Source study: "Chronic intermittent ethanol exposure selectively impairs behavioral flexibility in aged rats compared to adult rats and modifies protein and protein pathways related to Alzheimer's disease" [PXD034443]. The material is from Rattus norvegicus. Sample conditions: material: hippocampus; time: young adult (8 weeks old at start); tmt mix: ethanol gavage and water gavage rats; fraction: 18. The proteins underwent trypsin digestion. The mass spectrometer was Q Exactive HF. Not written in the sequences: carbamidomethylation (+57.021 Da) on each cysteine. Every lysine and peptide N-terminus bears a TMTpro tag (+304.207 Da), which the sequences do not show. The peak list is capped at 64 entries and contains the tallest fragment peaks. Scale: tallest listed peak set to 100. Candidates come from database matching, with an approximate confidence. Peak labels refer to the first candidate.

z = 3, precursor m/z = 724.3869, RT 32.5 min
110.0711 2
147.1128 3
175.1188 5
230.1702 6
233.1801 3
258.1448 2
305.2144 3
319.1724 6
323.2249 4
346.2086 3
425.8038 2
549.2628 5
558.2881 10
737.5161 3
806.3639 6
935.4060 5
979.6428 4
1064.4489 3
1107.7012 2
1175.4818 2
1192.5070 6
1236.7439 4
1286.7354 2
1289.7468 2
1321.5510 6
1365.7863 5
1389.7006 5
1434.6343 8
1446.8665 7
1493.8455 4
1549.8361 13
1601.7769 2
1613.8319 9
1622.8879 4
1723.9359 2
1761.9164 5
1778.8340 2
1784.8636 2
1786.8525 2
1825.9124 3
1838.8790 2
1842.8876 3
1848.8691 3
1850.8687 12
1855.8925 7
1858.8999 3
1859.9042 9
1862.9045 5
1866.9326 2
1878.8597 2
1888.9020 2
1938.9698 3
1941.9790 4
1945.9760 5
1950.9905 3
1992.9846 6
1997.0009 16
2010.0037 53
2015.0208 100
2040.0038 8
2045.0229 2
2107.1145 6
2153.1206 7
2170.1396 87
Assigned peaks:
ion	m/z
y1	175.1188
whole tag	305.2144
y3	319.1724
b2^2	425.8038
y5	549.2628
b1	737.5161
y7	806.3639
y8	935.4060
b3	979.6428
y9	1064.4489
b4	1107.7012
y10-NH3	1175.4818
y10	1192.5070
b5	1236.7439
y11	1321.5510
b6	1365.7863
y12	1434.6343
b7	1493.8455
b8	1622.8879
b9	1723.9359
Suggested sequence: KLEQEEQETEGSR - 99%
PTMs: only the fixed ones
Elemental formula: C78[13C]14H153N21[15N]4O34
Theoretical neutral mass: 2170.1363 Da
Mass error: +1.2 ppm
Backbone bonds with an ion: 11 of 12
From protein: Calcitonin gene-related peptide 2 (Calcb, P10093)
Species: Rattus norvegicus
Observed mass: 2170.139 Da